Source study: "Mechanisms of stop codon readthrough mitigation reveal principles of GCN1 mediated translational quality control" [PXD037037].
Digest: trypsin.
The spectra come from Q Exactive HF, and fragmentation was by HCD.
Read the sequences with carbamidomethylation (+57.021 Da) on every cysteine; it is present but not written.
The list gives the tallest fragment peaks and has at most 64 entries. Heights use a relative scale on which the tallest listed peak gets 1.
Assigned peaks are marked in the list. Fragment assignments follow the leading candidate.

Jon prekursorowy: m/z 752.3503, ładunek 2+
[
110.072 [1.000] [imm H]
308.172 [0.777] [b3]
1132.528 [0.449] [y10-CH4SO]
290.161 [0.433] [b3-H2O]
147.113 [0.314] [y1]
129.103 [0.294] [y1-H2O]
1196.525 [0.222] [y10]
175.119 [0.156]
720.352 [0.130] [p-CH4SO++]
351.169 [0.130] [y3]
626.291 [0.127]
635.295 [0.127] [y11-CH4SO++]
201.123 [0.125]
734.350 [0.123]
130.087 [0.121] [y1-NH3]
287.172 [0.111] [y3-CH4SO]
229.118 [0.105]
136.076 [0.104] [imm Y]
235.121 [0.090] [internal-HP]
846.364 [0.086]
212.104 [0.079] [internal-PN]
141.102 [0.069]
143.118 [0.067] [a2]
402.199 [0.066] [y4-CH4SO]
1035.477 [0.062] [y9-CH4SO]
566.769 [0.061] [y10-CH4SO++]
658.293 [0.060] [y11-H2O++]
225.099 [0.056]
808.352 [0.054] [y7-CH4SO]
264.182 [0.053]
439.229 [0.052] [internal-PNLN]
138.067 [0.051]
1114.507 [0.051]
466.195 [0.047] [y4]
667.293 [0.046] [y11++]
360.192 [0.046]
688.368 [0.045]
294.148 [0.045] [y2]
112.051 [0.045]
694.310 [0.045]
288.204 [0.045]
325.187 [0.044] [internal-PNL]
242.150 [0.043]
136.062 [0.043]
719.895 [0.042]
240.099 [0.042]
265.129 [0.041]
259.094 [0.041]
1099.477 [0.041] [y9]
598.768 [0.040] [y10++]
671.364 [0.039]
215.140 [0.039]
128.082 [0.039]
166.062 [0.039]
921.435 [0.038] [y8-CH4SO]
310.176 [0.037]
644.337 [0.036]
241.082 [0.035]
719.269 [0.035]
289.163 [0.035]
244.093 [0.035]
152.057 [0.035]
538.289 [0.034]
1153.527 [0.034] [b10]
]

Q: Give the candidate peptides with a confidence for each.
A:
1. AVHPNLNYEDGM(ox)K, 99%